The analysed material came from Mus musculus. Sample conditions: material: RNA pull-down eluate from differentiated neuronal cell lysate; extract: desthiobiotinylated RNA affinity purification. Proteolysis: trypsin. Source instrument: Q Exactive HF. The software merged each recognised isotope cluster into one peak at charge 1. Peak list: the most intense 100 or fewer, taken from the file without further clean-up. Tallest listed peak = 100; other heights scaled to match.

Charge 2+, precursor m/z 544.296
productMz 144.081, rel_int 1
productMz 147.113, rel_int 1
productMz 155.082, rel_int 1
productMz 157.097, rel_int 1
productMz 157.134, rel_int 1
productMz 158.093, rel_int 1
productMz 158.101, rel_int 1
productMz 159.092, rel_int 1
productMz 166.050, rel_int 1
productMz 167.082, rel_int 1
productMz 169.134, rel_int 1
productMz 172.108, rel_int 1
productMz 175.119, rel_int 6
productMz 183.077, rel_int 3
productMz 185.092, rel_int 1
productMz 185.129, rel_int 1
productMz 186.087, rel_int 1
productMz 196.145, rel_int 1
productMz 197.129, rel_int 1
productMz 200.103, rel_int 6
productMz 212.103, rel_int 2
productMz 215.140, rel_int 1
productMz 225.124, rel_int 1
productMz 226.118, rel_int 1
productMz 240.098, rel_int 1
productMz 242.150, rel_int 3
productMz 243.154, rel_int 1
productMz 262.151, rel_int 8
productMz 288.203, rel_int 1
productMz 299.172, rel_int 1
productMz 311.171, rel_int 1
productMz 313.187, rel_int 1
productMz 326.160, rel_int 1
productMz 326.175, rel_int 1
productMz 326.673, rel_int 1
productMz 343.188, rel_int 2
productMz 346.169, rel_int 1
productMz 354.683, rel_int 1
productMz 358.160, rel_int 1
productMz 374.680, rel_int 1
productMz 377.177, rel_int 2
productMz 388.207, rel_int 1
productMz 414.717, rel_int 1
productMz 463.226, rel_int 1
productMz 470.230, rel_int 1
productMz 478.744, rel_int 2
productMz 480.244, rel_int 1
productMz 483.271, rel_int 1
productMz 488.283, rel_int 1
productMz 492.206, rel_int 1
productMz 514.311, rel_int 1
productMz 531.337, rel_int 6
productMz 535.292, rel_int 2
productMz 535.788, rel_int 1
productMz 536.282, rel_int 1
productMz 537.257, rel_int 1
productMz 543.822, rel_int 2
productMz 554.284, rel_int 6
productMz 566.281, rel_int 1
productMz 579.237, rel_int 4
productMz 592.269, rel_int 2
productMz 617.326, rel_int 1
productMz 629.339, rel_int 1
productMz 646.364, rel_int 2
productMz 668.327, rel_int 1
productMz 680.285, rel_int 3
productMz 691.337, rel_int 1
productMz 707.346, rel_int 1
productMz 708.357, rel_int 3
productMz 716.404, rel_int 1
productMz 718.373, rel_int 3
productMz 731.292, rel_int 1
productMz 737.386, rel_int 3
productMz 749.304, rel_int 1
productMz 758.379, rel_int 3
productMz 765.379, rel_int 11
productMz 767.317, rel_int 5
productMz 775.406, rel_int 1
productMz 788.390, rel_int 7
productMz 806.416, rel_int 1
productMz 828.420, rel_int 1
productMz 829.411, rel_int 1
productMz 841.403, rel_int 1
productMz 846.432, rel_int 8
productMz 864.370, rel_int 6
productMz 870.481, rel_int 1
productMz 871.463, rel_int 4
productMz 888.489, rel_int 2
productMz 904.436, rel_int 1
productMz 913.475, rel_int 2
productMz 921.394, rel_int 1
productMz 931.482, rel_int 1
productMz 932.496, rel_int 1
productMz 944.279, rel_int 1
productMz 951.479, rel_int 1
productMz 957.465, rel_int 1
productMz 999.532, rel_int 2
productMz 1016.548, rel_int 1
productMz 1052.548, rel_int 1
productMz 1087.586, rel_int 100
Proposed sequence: AQIEDSLRR
Conf.: 98%
Modifications: none | Molecular formula: C44H78N16O16 | Cleavages seen: 6 of 8 | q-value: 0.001 | Protein match: Coiled-coil domain-containing protein 124 (Ccdc124, Q9D8X2) | Protein positions: 97-105 | Taxon: Mus musculus | Neutral mass: 1086.577 Da | Order not fixed by the main ion series: S6-R8
Fragment matches: [(158.093, "y(1)-17"), (172.108, "a(2)"), (175.119, "y(1)"), (183.077, "b(2)-17"), (200.103, "b(2)"), (313.187, "b(3)"), (388.207, "y(6)^2+"), (514.311, "y(4)-17"), (531.337, "y(4)"), (535.292, "p-18^2+"), (629.339, "y(5)-17"), (646.364, "y(5)"), (758.379, "y(6)-17"), (775.406, "y(6)"), (870.481, "y(7)-18"), (871.463, "y(7)-17"), (888.489, "y(7)"), (913.475, "b(8)"), (999.532, "y(8)-17"), (1016.548, "y(8)"), (1087.586, "p")]